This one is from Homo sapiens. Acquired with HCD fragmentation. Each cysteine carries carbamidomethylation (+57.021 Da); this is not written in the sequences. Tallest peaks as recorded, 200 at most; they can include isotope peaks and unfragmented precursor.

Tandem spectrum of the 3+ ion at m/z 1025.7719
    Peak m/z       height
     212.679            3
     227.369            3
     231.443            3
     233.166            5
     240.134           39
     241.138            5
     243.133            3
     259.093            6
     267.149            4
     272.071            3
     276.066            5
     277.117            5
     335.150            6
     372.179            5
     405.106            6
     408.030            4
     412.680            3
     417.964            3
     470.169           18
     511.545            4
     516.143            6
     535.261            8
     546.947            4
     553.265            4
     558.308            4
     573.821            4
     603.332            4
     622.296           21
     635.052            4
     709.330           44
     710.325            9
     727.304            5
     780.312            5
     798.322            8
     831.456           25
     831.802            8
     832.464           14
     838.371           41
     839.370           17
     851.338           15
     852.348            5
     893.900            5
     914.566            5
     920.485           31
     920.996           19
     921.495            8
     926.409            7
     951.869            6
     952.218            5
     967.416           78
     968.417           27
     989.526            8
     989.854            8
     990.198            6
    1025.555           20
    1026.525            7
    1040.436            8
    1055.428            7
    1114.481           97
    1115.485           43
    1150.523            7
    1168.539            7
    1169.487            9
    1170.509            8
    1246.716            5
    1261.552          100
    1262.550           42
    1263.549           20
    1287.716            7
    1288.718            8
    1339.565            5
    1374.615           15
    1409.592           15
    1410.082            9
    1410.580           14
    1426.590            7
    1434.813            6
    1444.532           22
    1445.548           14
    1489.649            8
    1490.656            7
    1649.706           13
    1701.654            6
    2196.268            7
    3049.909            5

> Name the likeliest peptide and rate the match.
EKPPCN(+0.98)AQELEECDIFFEESSSLCR
Chance of being right: 0.95
Lower-ranked matches: nothing close

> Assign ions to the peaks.
240.134 b2-H2O, 241.138 b2-H2O iso1, 243.133 internal-EL, 259.093 internal-EE, 276.066 internal-CN(+0.98), 277.117 internal-FE, 335.150 y2, 372.179 internal-ELE, 405.106 internal-ECD, 470.169 internal-PPCN(+0.98), 535.261 y4, 622.296 y5, 709.330 y6, 727.304 b6, 838.371 y7, 839.370 y7 iso1, 851.338 b14²⁺, 926.409 b8, 967.416 y8, 968.417 y8 iso1, 1055.428 b9, 1114.481 y9, 1115.485 y9 iso1, 1150.523 b10-H2O, 1168.539 b10, 1261.552 y10, 1262.550 y10 iso1, 1263.549 y10 iso2, 1374.615 y11, 1409.592 y23²⁺, 1410.082 y23²⁺ iso1, 1410.580 y23²⁺ iso2, 1426.590 b12, 1489.649 y12, 1490.656 y12 iso1, 1649.706 y13, 1701.654 b14

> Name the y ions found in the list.
y2, y4, y5, y6, y7, y8, y9, y10, y11, y12, y13 and y23.

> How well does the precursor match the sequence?
Expected m/z 1025.7721; deviation -0.2 ppm.

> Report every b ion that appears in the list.
b6, b8, b9, b10, b12 and b14.